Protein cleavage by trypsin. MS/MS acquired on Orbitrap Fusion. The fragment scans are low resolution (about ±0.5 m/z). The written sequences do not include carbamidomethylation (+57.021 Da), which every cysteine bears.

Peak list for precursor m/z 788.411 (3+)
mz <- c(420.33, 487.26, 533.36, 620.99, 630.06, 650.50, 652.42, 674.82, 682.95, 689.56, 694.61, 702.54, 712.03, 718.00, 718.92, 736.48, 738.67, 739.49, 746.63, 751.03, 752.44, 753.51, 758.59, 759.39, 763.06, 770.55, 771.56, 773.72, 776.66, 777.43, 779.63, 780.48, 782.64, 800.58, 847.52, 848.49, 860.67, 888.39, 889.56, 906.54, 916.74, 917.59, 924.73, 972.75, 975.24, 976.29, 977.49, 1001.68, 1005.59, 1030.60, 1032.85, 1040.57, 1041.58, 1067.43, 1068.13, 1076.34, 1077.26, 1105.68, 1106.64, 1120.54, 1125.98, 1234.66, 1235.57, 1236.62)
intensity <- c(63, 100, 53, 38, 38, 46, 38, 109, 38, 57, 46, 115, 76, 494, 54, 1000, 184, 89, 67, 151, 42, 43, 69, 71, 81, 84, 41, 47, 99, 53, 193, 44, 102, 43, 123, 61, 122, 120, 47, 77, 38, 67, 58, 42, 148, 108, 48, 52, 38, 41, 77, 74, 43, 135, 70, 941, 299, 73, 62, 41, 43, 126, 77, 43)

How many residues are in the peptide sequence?
Number of residues: 21.

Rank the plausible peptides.
#1 IVSDTKDELKEEETNVITTAK [0.99]

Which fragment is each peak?
1076.34 (y19^2), 718.00 (y19^3), 738.67 (y13^2), 751.03 (y20^3), 975.24 (y17^2), 1234.66 (y11), 847.52 (y8), 860.67 (y15^2), 888.39 (b8), 782.64 (precursor-H2O^3), 1235.57 (y11 M+1), 1105.68 (y10), 759.39 (b7), 746.63 (y7), 420.33 (y4), 1106.64 (y10 M+1), 848.49 (y8 M+1), 533.36 (y5), 1001.68 (b9), 889.56 (b8 M+1), 630.06 (b11^2)

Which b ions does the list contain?
b7, b8, b9 and b11.

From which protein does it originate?
Uncharacterized protein (B2M23_18760, A0AAC9W476), residues 30 to 50.

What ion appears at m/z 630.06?
The peak at m/z 630.06 comes from b11^2, that is, the first 11 residues (IVSDTKDELKE), charge 2+.

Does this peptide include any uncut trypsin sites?
Missed sites: 2, after K6 and K10.